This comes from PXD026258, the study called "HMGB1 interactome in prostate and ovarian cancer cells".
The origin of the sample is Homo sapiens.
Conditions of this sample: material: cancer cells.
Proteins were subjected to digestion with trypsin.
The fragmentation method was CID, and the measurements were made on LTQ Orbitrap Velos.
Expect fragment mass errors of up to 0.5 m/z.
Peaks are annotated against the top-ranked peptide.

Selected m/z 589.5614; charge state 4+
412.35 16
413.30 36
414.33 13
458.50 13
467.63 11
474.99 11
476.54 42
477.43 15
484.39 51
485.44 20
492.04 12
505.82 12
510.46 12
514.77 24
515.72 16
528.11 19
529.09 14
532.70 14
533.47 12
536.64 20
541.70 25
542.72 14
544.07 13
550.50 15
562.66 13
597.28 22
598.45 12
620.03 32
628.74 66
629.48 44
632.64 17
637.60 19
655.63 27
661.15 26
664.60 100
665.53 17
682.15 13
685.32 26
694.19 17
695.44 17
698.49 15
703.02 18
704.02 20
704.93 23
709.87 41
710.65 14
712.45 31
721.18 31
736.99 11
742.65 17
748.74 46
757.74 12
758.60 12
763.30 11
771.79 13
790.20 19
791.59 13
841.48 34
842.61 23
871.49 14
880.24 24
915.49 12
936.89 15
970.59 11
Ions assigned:
ion	m/z
y3 +HTR	413.30
y4 +A	484.39
y6 +DL	712.45
y7 +E	841.48
y11++	628.74
y12++ +A	664.60
y13++ +L	721.18
y19+++	709.87
b8	915.49
b8++	458.50
b10++ +LA	550.50
b12++ +SS	637.60
b16++	880.24
y6-NH3	695.44
b13++ or b19+++	694.19
y3 isotope	414.33
y4 isotope	485.44
y7 isotope	842.61
Interpretation: LDKEKAETLASSLQEDLAHTR
Assignment confidence: almost certain
Next best: nothing close
Modifications: none; Molecular formula: C99H167N29O37; Precursor mass error: +3.7 ppm; Bonds covered: 10 of 20; Observed mass: 2354.216 Da